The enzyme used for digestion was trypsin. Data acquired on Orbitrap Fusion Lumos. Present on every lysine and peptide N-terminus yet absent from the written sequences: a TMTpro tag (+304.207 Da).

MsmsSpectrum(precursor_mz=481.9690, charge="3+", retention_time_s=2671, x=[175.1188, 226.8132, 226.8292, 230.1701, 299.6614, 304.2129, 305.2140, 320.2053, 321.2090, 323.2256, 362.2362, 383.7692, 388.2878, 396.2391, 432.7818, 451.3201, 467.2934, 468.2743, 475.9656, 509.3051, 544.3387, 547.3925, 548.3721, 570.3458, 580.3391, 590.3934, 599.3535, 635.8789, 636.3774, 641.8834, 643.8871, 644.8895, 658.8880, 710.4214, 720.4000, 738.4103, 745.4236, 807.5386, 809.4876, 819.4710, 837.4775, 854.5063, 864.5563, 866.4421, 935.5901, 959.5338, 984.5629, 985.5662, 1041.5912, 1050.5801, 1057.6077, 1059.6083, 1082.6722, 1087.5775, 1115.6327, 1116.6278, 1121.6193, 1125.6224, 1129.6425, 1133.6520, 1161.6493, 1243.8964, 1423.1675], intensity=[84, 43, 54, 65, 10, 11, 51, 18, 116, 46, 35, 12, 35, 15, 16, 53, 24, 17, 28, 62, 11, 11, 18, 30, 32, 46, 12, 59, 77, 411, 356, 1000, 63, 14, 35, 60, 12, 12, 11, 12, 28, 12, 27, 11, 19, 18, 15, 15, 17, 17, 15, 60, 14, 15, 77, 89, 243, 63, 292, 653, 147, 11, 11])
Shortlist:
- GFAGTVKR, probability 90%
Formula: C53[13C]14H112N14[15N]4O16
Bonds covered: 7 of 7
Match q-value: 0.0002
Explained peaks:
y1+ 175.1188
y2++ 304.2129
y4+ 807.5386
y5+ 864.5563
y5++ 432.7818
y6+ 935.5901
y7+ 1082.6722
b1+ 362.2362
b2+ 509.3051
b3+ 580.3391
b5+ 738.4103
b6+ 837.4775
y2-NH3+ 590.3934
b5-H2O+ 720.4000
b6-H2O+ 819.4710
a6+ 809.4876
precursor-H2O+++ 475.9656
cleaved tag 305.2140